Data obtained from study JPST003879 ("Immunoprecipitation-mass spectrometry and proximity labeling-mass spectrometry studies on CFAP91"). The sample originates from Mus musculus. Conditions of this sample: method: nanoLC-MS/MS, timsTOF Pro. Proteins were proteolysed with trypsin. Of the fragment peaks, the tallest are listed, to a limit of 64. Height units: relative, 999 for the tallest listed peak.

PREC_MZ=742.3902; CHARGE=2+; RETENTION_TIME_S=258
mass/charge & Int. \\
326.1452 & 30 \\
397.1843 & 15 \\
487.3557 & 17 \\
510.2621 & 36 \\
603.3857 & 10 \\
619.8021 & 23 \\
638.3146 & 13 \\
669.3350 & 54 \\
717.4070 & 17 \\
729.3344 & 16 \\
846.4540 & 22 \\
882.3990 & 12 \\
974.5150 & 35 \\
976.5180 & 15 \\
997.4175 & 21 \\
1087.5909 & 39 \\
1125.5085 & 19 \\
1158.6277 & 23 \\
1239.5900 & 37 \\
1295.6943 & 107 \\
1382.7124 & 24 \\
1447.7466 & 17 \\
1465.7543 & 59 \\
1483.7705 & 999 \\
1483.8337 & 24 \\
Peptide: TSHALQEDDKLVK
Match probability: 0.99
Mods: none; Intensity explained: 89%; Bonds covered: 12 of 12; Taxon: Mus musculus; Measured neutral mass: 1482.766 Da
Marked peaks:
b(3)+ 326.15
b(4)+ 397.18
y(4)+ 487.36
b(5)+ 510.26
b(11)++ 619.80
b(6)+ 638.31
b(12)++ 669.34
y(6)+ 717.41
y(7)+ 846.45
b(8)+ 882.40
y(8)+ 974.52
b(9)+ 997.42
y(9)+ 1087.59
b(10)+ 1125.51
y(10)+ 1158.63
y(11)+ 1295.69
y(12)+ 1382.71
prec+ 1483.77